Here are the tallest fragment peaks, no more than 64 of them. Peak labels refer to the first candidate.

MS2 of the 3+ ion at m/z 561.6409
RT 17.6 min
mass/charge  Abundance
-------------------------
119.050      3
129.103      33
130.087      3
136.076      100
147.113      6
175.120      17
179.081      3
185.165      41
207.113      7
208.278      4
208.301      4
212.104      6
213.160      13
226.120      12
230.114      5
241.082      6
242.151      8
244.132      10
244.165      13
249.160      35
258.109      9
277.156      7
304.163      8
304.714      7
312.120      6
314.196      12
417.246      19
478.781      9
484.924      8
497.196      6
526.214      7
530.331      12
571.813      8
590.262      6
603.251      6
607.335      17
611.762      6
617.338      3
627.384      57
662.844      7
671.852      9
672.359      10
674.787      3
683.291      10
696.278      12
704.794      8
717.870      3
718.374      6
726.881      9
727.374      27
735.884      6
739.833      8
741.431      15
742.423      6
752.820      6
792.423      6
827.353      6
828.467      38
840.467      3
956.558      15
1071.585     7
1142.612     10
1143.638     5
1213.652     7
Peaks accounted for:
175.120,y1
304.163,y2
417.246,y3
530.331,y4
627.384,y5
314.196,y5(2+)
741.431,y6
828.467,y7
956.558,y8
478.781,y8(2+)
1071.585,y9
1142.612,y10
571.813,y10(2+)
1213.652,y11
607.335,y11(2+)
671.852,y12(2+)
735.884,y13(2+)
792.423,y14(2+)
213.160,b2
727.374,b7
662.844,y12-H2O(2+)
726.881,y13-H2O(2+)
185.165,a2
212.104,int NP
230.114,int QE-CO
242.151,int LQ
244.132,int DK
258.109,int QE
672.359,y12(2+) M+1
First choice: VLQEAADKSNPLIER (prob. 99%)
Modified residues: none; Monoisotopic mass: 1681.8999 Da; Backbone bonds with an ion: 14 of 14; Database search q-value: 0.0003; Precursor neutral mass: 1681.901 Da; Order not fixed by the main ion series: none

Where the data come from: The sample was digested using trypsin. Fragmentation: HCD; instrument: Q Exactive.